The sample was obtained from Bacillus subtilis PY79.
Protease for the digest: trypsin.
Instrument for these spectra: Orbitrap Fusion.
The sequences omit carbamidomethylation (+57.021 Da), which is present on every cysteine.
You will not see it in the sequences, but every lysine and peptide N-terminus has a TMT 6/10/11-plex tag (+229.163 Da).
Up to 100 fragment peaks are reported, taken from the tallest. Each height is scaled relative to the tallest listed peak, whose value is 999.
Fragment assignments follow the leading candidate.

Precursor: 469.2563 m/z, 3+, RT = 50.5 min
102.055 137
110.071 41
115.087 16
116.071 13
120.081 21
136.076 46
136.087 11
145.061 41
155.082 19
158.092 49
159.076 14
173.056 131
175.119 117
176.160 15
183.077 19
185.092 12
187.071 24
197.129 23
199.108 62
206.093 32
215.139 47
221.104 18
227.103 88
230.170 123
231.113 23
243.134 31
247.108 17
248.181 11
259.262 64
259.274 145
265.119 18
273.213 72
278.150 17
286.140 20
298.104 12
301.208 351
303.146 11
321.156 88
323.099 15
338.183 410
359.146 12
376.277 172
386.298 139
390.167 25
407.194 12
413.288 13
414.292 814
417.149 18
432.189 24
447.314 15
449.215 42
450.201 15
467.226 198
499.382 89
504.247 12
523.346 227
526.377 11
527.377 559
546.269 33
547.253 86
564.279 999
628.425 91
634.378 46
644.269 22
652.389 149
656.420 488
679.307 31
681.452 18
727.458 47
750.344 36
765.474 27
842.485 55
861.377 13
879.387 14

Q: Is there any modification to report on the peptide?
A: The answer is no.

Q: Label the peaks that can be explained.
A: 564.279 -> y4, 414.292 -> b2, 527.377 -> b3, 656.420 -> b4, 338.183 -> y2, 301.208 -> b1, 467.226 -> y3, 386.298 -> a2, 102.055 -> Imm-E, 230.170 -> tag ion, 175.119 -> y1, 628.425 -> a4, 499.382 -> a3, 321.156 -> y2-NH3, 227.103 -> int. PE, 547.253 -> y4-NH3, 273.213 -> a1, 199.108 -> int. PE-CO, 842.485 -> b6, 158.092 -> y1-NH3, 215.139 -> int. LE-CO, 727.458 -> b5, 136.076 -> Imm-Y, 449.215 -> y3-H2O, 750.344 -> y6, 546.269 -> y4-H2O, 243.134 -> int. LE, 679.307 -> y5, 390.167 -> int. PEY, 187.071 -> int. AD, 450.201 -> y3-NH3, 159.076 -> int. AD-CO, 879.387 -> y7, 861.377 -> y7-H2O

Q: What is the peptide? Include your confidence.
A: ALLEADPEYR
Conf.: near certain

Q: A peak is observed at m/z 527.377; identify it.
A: m/z 527.377 is b3: the first 3 residues (ALL), charge 1+.

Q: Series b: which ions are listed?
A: b1, b2, b3, b4, b5 and b6.

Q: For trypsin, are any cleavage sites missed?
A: No.